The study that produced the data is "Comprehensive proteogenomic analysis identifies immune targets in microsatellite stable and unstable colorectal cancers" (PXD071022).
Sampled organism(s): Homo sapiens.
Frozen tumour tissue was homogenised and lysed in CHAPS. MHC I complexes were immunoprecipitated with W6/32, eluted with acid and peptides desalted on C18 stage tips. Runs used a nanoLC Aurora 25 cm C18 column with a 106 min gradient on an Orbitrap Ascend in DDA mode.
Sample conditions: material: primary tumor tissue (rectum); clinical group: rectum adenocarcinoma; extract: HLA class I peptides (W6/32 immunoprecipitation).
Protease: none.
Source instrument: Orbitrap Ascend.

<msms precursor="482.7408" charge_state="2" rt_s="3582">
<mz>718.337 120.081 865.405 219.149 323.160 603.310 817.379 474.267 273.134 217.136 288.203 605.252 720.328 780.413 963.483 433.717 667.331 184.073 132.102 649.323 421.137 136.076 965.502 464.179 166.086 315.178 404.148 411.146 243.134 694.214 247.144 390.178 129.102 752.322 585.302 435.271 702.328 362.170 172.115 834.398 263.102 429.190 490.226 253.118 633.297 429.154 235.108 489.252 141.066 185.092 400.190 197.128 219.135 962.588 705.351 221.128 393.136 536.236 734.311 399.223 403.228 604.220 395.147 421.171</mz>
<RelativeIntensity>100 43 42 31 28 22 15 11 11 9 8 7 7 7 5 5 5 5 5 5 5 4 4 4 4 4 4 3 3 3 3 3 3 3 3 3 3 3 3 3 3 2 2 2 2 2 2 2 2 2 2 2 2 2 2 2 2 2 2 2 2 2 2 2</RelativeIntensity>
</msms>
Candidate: VFDEADRL
Certainty: 50%
Runners-up: VFDEADRI (prob. 50%)
Precursor neutral mass: 963.467 Da
Fragment matches for the first candidate: 120.081 is F immonium | 132.102 is y1 | 219.149 is a2 | 235.108 is internal FD-CO | 247.144 is b2 | 263.102 is internal FD | 288.203 is y2 | 362.170 is b3 | 403.228 is y3 | 474.267 is y4 | 585.302 is y5-H2O | 603.310 is y5 | 718.337 is y6 | 865.405 is y7